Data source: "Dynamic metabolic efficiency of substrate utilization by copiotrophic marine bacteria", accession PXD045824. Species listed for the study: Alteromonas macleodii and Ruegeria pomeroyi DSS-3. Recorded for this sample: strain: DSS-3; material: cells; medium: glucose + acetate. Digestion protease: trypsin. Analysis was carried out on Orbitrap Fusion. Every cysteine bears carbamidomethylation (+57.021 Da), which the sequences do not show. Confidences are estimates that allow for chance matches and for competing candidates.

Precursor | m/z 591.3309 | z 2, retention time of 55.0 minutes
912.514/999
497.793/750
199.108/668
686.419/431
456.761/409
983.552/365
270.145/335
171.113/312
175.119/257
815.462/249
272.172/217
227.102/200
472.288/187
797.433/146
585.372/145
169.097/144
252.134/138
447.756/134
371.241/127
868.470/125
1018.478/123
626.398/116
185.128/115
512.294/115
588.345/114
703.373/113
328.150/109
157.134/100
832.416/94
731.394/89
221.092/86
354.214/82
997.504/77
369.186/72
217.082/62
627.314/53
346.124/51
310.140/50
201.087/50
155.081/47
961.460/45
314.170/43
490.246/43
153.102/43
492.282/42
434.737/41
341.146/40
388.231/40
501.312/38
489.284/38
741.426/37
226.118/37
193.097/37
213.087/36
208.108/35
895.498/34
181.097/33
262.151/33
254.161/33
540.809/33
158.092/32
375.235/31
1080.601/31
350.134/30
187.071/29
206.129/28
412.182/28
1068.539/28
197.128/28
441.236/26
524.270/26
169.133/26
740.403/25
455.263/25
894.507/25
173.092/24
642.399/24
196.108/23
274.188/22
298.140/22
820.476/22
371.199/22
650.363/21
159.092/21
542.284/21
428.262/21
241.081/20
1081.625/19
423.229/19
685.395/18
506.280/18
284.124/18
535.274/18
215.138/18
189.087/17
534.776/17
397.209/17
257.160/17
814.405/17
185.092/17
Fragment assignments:
175.12: y1 +R
274.19: y2 +V
371.24: y3 +P
472.29: y4 +T
585.37: y5 +I
686.42: y6 +T
815.46: y7 +E
912.51: y8 +P
456.76: y8++
983.55: y9 +A
492.28: y9++
1080.60: y10 +P
540.81: y10++
199.11: b2 +TP
270.15: b3 +A
158.09: y1-NH3
257.16: y2-NH3
354.21: y3-NH3
455.26: y4-NH3
894.51: y8-H2O
447.76: y8-H2O++
181.10: b2-H2O
252.13: b3-H2O
171.11: a2
169.10: internal PA
169.13: internal PV-CO
197.13: internal PV
215.14: internal TI
227.10: internal PE
298.14: internal APE
310.14: internal PET-H2O
328.15: internal PET
441.24: internal PETI
542.28: internal PETIT
Peptide call: TPAPETITPVR
Confidence: 99%
Calculated monoisotopic mass: 1180.6452 Da
Precursor mass error: +1.7 ppm
Backbone bonds with an ion: 10 of 10
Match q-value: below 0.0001
From protein: Uncharacterized protein (SPO3137, Q5LNR6)
Position in protein: 67-77
Protein's organism: Ruegeria pomeroyi
Precursor neutral mass: 1180.647 Da
Order not fixed by the main ion series: none